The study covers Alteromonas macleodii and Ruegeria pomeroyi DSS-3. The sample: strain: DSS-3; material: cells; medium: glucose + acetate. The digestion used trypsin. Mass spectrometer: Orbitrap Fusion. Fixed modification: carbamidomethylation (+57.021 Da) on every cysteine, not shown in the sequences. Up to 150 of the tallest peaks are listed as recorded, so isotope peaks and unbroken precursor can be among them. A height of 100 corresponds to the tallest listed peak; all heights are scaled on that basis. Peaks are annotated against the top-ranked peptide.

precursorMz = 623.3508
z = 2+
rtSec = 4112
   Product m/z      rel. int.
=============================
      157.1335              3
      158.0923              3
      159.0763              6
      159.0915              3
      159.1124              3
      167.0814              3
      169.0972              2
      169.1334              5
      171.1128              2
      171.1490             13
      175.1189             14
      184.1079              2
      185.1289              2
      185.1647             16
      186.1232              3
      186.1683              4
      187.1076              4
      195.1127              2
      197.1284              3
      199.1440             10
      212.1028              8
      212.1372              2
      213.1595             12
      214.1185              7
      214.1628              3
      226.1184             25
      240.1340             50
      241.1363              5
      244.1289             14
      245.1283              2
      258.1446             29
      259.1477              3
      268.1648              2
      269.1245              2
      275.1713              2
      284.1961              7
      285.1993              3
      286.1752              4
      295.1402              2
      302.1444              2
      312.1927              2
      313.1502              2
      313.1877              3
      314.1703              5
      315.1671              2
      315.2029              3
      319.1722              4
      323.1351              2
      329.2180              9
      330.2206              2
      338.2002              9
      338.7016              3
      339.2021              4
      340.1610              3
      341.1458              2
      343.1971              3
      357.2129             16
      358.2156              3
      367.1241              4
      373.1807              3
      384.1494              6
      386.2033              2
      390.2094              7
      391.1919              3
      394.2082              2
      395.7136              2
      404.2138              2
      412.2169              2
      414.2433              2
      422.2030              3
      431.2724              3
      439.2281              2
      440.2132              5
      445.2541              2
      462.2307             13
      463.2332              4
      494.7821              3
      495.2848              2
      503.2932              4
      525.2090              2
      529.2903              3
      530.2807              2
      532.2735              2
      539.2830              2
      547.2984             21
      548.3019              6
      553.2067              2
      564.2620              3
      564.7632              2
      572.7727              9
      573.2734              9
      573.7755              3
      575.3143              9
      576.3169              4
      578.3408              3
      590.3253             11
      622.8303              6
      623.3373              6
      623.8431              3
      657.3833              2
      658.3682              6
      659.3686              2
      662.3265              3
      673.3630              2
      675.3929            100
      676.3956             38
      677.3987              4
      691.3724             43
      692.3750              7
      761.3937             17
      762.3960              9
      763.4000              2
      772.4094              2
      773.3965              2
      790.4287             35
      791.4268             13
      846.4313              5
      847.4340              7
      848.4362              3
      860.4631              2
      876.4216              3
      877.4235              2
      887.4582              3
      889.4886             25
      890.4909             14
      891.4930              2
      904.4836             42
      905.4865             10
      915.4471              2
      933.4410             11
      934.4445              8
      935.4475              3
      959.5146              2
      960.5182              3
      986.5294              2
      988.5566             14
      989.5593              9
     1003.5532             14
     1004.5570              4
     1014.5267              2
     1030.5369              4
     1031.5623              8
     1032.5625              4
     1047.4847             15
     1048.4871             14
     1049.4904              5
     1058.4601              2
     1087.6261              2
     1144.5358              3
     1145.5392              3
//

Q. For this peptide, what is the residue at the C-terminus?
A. Lysine, written K.

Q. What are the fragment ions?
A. 431.27 [y_4], 578.34 [y_5], 675.39 [y_6], 338.20 [y_6^2], 395.71 [y_7^2], 889.49 [y_8], 988.56 [y_9], 494.78 [y_9^2], 1087.63 [y_10], 159.08 [b_2], 258.14 [b_3], 357.21 [b_4], 414.24 [y_4-NH3], 658.37 [y_6-NH3], 772.41 [y_7-H2O], 773.40 [y_7-NH3], 240.13 [b_3-H2O], 329.22 [a_4], 268.16 [internal SVV-H2O], 286.18 [internal SVV], 314.17 [internal VVD], 529.29 [internal PFGAR], 241.14 [b_3-H2O+i], 259.15 [b_3+i], 330.22 [a_4+i], 338.70 [y_6^2+i], 358.22 [b_4+i], 495.28 [y_9^2+i], 659.37 [y_6-NH3+i], 676.40 [y_6+i], 677.40 [y_6+2i], 890.49 [y_8+i], 891.49 [y_8+2i], 989.56 [y_9+i]

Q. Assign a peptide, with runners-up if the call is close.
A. ASVVVDPFGARK (99%)
Probably mixed in: VPNGDWIATDR/2 at m/z 622.31, with 175.12 [y_1], 197.13 [b_2], 391.19 [y_3], 462.23 [y_4], 575.31 [y_5], 761.39 [y_6], 876.42 [y_7], 933.44 [y_8], 1047.48 [y_9], 1144.54 [y_10]